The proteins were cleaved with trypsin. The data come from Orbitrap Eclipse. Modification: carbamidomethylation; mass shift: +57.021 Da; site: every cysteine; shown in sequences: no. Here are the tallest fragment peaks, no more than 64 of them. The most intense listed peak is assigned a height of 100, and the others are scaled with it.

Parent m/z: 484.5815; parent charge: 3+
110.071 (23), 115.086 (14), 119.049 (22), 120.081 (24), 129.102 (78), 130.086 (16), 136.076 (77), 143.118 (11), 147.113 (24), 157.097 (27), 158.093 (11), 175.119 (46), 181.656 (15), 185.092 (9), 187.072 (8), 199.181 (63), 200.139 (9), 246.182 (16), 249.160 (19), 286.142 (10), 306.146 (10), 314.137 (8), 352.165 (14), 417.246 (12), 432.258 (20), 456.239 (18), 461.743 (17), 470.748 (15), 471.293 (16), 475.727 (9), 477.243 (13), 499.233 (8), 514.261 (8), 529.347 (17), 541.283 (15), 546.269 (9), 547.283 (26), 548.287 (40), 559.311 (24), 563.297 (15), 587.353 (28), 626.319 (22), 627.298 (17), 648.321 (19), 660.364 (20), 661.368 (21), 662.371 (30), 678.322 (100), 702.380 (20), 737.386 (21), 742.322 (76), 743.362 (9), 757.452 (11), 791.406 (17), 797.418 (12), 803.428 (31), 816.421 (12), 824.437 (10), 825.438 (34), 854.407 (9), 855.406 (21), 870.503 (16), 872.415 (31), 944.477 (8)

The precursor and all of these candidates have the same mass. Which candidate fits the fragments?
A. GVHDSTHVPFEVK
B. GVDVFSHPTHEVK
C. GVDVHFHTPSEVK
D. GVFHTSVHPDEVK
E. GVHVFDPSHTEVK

C = GVDVHFHTPSEVK. Ion matches (b and y): 4 for A, 5 for B, 9 for C, 4 for D and 5 for E.

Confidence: very high
Peak annotations: 110.071 -> imm(H), 120.081 -> imm(F), 129.102 -> a2, 130.086 -> y1-NH3, 147.113 -> y1, 157.097 -> b2, 246.182 -> y2, 286.142 -> internal TPS, 499.233 -> internal DVHF, 541.283 -> y9²⁺, 559.311 -> y5, 648.321 -> y11²⁺, 660.364 -> y6, 797.418 -> y7, 944.477 -> y8
Probably mixed in: SPELSHTDGLIER, 3+, precursor 485.25. Ions: 175.119 -> y1, 185.092 -> b2, 314.137 -> b3, 417.246 -> y3, 587.353 -> y5, 702.380 -> y6, 803.428 -> y7